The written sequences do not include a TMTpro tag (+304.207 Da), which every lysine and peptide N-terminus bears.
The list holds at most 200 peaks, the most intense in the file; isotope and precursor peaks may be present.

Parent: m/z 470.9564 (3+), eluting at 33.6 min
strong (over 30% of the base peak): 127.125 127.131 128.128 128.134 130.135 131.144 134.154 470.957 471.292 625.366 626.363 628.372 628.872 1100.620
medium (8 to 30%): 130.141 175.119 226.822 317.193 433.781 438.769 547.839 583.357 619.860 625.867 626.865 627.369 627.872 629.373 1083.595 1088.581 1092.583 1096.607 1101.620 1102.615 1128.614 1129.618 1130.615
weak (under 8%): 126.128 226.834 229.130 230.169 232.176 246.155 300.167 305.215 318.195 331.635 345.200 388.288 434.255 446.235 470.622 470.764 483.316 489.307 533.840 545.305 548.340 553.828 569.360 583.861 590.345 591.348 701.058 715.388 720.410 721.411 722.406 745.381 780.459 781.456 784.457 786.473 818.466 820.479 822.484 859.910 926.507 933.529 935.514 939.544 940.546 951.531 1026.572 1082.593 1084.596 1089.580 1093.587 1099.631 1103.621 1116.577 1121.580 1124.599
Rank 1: EKVEAAR - 99%
Modifications: only the fixed ones | Molecular formula: C49[13C]14H109N13[15N]4O18 | Theoretical neutral mass: 1409.8488 Da | Order not shown by the fragments: none
Identified fragments: 175.12 y(1) | 246.16 y(2) | 317.19 y(3) | 446.24 y(4) | 545.31 y(5) | 489.31 y(6)^2 | 434.26 b(1) | 433.78 b(2)^2 | 483.32 b(3)^2 | 547.84 b(4)^2 | 583.36 b(5)^2 | 229.13 y(2)-17 | 300.17 y(3)-17 | 470.96 precursor^3 | 305.22 intact tag | 126.13 reporter | 127.13 reporter | 127.13 reporter | 128.13 reporter | 128.13 reporter | 130.14 reporter | 130.14 reporter | 131.14 reporter | 134.15 reporter | 318.20 y(3) isotope | 471.29 precursor^3 isotope | 548.34 b(4)^2 isotope | 583.86 b(5)^2 isotope

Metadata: Protease: trypsin. Instrument used: Orbitrap Fusion Lumos.